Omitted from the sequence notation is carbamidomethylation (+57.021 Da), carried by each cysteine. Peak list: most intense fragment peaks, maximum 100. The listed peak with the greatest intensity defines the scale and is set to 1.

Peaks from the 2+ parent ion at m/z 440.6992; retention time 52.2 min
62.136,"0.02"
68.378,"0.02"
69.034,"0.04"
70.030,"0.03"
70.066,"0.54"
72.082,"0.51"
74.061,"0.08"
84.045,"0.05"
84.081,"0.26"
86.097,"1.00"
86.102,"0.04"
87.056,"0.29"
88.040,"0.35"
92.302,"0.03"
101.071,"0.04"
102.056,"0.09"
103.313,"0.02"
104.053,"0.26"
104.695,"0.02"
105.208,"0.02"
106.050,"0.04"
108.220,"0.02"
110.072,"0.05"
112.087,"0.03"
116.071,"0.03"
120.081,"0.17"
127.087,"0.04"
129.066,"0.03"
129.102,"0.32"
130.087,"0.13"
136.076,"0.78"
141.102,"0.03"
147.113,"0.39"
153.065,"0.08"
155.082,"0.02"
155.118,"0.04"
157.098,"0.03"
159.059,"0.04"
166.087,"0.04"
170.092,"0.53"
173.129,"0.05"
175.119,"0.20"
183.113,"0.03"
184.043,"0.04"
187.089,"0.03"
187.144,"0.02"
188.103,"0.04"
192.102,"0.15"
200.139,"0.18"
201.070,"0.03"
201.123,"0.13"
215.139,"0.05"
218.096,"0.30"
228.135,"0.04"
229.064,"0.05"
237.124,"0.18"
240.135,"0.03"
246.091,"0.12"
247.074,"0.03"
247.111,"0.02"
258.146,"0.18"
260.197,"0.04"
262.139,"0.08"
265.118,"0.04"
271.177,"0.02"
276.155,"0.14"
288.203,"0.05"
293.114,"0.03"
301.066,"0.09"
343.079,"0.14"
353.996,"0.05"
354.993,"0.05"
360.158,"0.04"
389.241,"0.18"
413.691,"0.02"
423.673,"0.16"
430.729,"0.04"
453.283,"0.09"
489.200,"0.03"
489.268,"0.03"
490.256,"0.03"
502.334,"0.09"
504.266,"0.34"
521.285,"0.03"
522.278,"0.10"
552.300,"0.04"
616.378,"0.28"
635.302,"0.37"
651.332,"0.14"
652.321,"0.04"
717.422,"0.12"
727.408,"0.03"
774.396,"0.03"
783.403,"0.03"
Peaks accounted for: 84.045 imm E-H2O | 84.081 imm K-NH3 | 86.097 imm L/I | 87.056 a1 | 88.040 imm D | 102.056 imm E | 104.053 imm M | 129.102 y1-H2O | 130.087 y1-NH3 | 147.113 y1 | 218.096 a2 | 229.064 b2-NH3 | 246.091 b2 | 258.146 y2-H2O | 276.155 y2 | 360.158 internal MDI | 389.241 y3 | 489.200 internal MDIE | 504.266 y4 | 635.302 y5
Potential peptides:
  NMMDIEK (confidence 0.98)
Modifications: none
Chemical formula: C35H61N9O13S2
Theoretical neutral mass: 879.3830 Da
Error: +0.9 ppm
Bonds covered: 5 of 6
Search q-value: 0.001
Source protein: Solute carrier family 12 member 4 (Slc12a4, Q9JIS8)
Position in protein: 751-757
Taxon: Mus musculus
Observed mass: 879.384 Da

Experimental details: Organism(s): Mus musculus. Conditions of this sample: strain: CT26; tumor type: colorectal cancer; extract: membrane-enriched fraction. Digestion of the proteins employed trypsin. Precursors were fragmented using HCD; instrument: Q Exactive.